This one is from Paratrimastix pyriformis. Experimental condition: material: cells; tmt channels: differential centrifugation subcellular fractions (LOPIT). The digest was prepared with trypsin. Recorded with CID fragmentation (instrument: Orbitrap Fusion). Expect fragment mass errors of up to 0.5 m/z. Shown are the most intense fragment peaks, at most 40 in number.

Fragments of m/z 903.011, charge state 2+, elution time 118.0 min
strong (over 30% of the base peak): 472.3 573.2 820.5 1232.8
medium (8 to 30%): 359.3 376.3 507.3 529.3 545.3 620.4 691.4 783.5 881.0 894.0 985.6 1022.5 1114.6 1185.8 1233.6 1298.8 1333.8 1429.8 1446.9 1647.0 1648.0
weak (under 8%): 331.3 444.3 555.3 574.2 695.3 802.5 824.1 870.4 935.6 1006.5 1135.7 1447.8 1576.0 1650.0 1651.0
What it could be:
#1 [TMT6plex]-ELTPLSDEALMK[TMT6plex] | 99%
PTMs: a TMT 6/10/11-plex tag on the N-terminus and a TMT 6/10/11-plex tag on K12; Formula: C74[13C]8H139N15[15N]2O25S; Explained intensity: 85%; Bond coverage: 11 of 11; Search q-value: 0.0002; Protein: Uncharacterized protein (PAPYR_6916, A0ABQ8ULB2); Location: 8-19; Precursor neutral mass: 1804.007 Da
Fragment matches: y9 1232.8, b3 573.2, y5 820.5, b2 472.3, p-H2O 2+ 894.0, b7 985.6, b1 359.3, y10 1333.8, y9 iso1 1233.6, y2 507.3, b10 1298.8, y7 1022.5, y4 691.4, y11 1446.9, y1 376.3, b9 1185.8, b11 1429.8, b5 783.5, y3 620.4, b8 1114.6, a3 545.3, y6 935.6, a1 331.3, b3-H2O 555.3, b3 iso1 574.2, b6 870.4, a2 444.3, y5-H2O 802.5, y11 iso1 1447.8, y8 1135.7